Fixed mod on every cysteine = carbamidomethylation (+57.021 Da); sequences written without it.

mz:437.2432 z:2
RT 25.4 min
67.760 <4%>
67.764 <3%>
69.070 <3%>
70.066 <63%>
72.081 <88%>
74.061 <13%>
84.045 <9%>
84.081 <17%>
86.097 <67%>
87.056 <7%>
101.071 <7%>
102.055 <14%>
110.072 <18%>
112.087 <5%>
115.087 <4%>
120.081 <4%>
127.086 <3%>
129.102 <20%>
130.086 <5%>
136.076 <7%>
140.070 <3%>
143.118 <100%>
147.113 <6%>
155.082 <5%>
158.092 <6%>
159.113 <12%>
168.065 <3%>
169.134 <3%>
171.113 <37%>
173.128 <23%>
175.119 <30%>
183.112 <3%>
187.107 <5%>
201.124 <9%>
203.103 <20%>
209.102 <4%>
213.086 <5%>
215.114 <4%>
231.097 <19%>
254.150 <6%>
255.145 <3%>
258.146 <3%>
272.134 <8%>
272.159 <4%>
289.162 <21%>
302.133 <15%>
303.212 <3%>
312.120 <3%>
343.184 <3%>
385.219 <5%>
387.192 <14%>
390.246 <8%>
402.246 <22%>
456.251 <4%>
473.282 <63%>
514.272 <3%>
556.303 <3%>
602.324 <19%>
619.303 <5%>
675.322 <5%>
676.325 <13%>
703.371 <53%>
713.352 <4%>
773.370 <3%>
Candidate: AVTEALGGR [0.99]
Mods: none; Formula: C36H64N12O13; Calculated mass: 872.4716 Da; Error: +0.3 ppm; Explained intensity: 71%; Bond coverage: 6 of 8; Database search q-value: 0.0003; Order not fixed by the main ion series: A1-V2
Peak assignments: 72.081 (immonium V), 74.061 (immonium T), 84.045 (immonium E-18), 86.097 (immonium L/I), 102.055 (immonium E), 112.087 (immonium R-17), 143.118 (a2), 158.092 (y1-17), 171.113 (b2), 173.128 (internal-VT-28), 175.119 (y1), 183.112 (internal-VT-18), 201.124 (internal-VT), 203.103 (internal-TE-28), 213.086 (internal-TE-18), 215.114 (y2-17), 231.097 (internal-TE), 254.150 (b3-18), 272.134 (y3-17), 272.159 (b3), 289.162 (y3), 302.133 (internal-TEA), 343.184 (y7-18^2+), 385.219 (y4-17), 402.246 (y4), 456.251 (y5-17), 473.282 (y5), 602.324 (y6), 703.371 (y7)

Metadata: The proteins had been digested by trypsin. Measured on Q Exactive (HCD).